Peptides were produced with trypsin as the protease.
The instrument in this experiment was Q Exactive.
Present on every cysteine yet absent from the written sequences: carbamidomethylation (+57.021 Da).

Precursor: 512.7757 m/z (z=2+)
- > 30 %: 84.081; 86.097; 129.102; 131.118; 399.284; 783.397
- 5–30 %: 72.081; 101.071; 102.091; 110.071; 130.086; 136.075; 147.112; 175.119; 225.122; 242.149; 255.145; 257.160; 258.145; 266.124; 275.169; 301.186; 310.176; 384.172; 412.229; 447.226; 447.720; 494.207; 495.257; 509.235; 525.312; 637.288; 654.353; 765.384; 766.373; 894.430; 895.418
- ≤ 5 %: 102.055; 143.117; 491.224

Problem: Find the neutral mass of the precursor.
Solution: The neutral mass is 1023.537 Da, from (m/z − 1.00728) × 2.

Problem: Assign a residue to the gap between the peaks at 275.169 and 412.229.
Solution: The observed gap, 137.060, agrees with the residue mass of histidine (H), 137.059.

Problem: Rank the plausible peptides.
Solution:
#1 LQEEIHQK	90%

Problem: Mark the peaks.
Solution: 147.112 -> y1+ | 275.169 -> y2+ | 412.229 -> y3+ | 525.312 -> y4+ | 654.353 -> y5+ | 783.397 -> y6+ | 242.149 -> b2+ | 129.102 -> y1-H2O+ | 130.086 -> y1-NH3+ | 257.160 -> y2-H2O+ | 258.145 -> y2-NH3+ | 765.384 -> y6-H2O+ | 766.373 -> y6-NH3+ | 894.430 -> y7-NH3+ | 447.226 -> y7-H2O++ | 447.720 -> y7-NH3++ | 225.122 -> b2-NH3+ | 266.124 -> int HQ | 509.235 -> int EEIH | 84.081 -> imm K-NH3 | 86.097 -> imm L/I | 101.071 -> imm Q | 102.055 -> imm E | 110.071 -> imm H

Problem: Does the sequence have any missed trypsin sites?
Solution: No, none.

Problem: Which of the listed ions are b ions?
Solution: b2.